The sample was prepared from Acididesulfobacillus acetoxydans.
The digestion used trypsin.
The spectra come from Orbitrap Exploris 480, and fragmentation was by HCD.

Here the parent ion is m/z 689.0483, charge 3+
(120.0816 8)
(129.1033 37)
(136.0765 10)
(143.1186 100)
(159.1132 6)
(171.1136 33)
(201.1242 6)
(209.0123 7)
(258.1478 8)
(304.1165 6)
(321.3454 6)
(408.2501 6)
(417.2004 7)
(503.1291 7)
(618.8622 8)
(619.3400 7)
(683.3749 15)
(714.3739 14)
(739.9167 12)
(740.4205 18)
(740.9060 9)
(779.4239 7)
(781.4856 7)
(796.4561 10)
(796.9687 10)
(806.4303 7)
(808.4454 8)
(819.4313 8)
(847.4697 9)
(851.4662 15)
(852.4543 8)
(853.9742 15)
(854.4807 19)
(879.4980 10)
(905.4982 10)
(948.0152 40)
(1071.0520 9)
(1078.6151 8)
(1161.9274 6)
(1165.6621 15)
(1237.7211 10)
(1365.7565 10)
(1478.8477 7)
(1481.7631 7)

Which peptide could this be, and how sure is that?
GISTDILEASAKAYLNALSK
ID confidence: almost certain

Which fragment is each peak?
143.1186 -> a2, 948.0152 -> y18(2+), 129.1033 -> y1-H2O, 171.1136 -> b2, 854.4807 -> y16(2+) M+1, 740.4205 -> y14(2+) M+1, 853.9742 -> y16(2+), 1165.6621 -> y11, 683.3749 -> y13(2+), 739.9167 -> y14(2+), 1365.7565 -> y13, 796.4561 -> y15(2+), 136.0765 -> imm. Y, 879.4980 -> y8, 1078.6151 -> y10, 808.4454 -> y7, 258.1478 -> b3, 618.8622 -> y12(2+), 1478.8477 -> y14, 417.2004 -> internal ISTD, 201.1242 -> y4-NH3(2+), 304.1165 -> internal STD

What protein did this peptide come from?
2-isopropylmalate synthase (leuA, A0A8S0XXB5), residues 477 to 496.

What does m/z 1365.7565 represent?
Identity of m/z 1365.7565: y13 - the last 13 residues (EASAKAYLNALSK), charge 1+.

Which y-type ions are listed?
y7, y8, y10, y11, y12, y13, y14, y15, y16 and y18.

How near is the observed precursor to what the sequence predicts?
The computed m/z is 689.0440; the error is therefore +6.2 ppm.